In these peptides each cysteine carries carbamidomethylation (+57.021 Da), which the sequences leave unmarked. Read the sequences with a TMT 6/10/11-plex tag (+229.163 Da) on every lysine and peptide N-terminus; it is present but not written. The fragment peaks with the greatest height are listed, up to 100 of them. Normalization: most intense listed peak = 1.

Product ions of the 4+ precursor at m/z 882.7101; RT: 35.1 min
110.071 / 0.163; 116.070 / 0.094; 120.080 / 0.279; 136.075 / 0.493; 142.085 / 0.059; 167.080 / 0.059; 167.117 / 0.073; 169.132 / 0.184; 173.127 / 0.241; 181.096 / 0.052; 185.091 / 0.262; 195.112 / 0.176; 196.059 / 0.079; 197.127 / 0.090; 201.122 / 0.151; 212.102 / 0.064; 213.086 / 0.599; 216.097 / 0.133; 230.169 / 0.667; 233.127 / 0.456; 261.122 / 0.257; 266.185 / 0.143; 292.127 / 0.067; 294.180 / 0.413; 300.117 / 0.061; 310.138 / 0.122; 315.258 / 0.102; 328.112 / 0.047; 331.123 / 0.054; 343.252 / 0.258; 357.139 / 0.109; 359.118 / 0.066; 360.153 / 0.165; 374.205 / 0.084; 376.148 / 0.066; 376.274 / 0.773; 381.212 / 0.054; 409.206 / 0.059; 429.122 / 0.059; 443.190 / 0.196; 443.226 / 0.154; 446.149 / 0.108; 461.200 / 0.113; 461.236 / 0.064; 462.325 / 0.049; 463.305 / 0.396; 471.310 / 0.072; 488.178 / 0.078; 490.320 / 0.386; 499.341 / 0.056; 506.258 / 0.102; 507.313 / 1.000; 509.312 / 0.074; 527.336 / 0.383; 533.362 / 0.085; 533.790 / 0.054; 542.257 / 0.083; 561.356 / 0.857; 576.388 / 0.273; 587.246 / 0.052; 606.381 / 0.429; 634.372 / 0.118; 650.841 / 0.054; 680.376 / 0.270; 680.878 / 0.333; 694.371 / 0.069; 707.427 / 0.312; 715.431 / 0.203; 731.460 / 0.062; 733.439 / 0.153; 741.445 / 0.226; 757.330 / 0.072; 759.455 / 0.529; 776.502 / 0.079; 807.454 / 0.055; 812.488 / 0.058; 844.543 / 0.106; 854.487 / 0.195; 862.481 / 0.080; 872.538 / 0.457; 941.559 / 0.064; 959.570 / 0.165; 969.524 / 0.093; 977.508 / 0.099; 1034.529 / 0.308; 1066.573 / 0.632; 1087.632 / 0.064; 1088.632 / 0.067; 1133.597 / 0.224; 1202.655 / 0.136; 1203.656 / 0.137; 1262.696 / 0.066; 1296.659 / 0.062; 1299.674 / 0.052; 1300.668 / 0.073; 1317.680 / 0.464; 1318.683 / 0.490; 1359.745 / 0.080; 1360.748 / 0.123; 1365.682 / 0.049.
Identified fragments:
507.313 → y2
561.356 → b3
376.274 → y1
230.169 → intact tag
1066.573 → y7
213.086 → int. DP
759.455 → b5
136.075 → immonium Y
1318.683 → b10 M+1
1317.680 → b10
872.538 → b6
233.127 → int. PY-CO
606.381 → y3
294.180 → int. PPV
490.320 → b2
680.878 → y10^2 M+1
707.427 → y4
120.080 → immonium F
680.376 → y10^2
185.091 → int. DP-CO
343.252 → b1
261.122 → int. PY
173.127 → int. LS-CO
741.445 → b5-H2O
854.487 → y5
169.132 → int. PV-CO
195.112 → int. PP
360.153 → int. PDF
959.570 → b7
201.122 → int. LS
1203.656 → b9 M+1
1202.655 → b9
216.097 → int. SQ
1360.748 → y10 M+1
310.138 → int. DPP
461.200 → int. PDFT
446.149 → int. SQDD
844.543 → a6
315.258 → a1
506.258 → int. PPVPD
969.524 → y6
197.127 → int. PV
533.362 → a3
374.205 → int. PYL
1359.745 → y10
167.117 → int. PP-CO
1300.668 → b10-H2O M+1
1088.632 → b8 M+1
359.118 → int. QDD
1262.696 → y9
376.148 → int. DPY
941.559 → b7-H2O
461.236 → int. PYLS
1087.632 → b8
731.460 → a5
409.206 → int. DPPV
331.123 → int. SQD
533.790 → y7^2
1299.674 → b10-H2O
462.325 → a2
328.112 → int. DDP
Call: LFAPTLSQDDPYLSIYDPPVPDFTVMK (0.99)
Modified residues: only the fixed ones | Elemental formula: C160[13C]8H253N31[15N]2O47S | Theoretical neutral mass: 3526.8351 Da | Precursor error: -6.8 ppm | Bond coverage: 18 of 26

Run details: The proteins were cleaved with trypsin. Fragmentation: HCD.